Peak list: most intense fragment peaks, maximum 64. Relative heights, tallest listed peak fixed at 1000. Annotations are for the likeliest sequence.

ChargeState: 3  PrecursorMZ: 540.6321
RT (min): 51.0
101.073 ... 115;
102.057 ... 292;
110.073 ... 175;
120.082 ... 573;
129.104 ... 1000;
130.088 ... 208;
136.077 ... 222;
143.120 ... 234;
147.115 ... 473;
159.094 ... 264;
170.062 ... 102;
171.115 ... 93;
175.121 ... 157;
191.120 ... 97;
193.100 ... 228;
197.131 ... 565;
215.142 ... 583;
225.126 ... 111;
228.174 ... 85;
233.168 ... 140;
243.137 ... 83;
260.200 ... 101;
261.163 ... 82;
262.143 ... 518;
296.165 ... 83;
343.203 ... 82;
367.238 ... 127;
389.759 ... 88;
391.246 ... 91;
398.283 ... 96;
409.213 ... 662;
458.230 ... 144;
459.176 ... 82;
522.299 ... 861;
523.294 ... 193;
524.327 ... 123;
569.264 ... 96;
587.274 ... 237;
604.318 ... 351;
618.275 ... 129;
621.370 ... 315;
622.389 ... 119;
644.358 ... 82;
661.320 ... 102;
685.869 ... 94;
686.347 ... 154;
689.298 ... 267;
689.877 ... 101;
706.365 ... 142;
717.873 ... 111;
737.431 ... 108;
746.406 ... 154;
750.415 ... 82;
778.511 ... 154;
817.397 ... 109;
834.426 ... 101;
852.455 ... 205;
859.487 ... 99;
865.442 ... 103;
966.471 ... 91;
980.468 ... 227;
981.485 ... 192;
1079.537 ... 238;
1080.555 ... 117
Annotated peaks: 102.057 is a1; 120.082 is imm(F); 129.104 is y1-H2O; 130.088 is y1-NH3; 143.120 is int AV-CO; 147.115 is y1; 171.115 is int AV; 215.142 is a2; 225.126 is b2-H2O; 228.174 is int VK; 233.168 is int LF-CO; 243.137 is b2; 261.163 is int LF; 262.143 is y2; 296.165 is b3-H2O; 343.203 is int KVD; 398.283 is int AVKV; 409.213 is y3; 458.230 is int KVDD; 459.176 is int VDDE; 522.299 is y4; 604.318 is y10 2+; 621.370 is y5; 737.431 is b7-H2O; 750.415 is y6; 852.455 is b8-H2O; 865.442 is y7; 980.468 is y8; 1079.537 is y9
Match: ELAVKVDDEVLFDK, secure
Mods: none | Formula: C73H118N16O25 | Calculated monoisotopic mass: 1618.8454 Da | Mass error: +17.9 ppm | Matched intensity: 60% | Bonds covered: 11 of 13 | Organism: Leuconostoc gelidum
Probable second peptide in the scan: HYGPYAVQWEMLK, charge 3, m/z 541.27; its peaks: 260.200 is y2; 391.246 is y3; 618.275 is b5; 706.365 is y5; 834.426 is y6

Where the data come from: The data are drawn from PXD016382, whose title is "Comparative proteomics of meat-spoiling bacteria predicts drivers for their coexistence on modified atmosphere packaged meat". The sample: material: bacterial cells; medium: meat simulation medium; time: exponential growth phase. The sample was digested using trypsin. These are HCD spectra acquired on Q Exactive HF-X.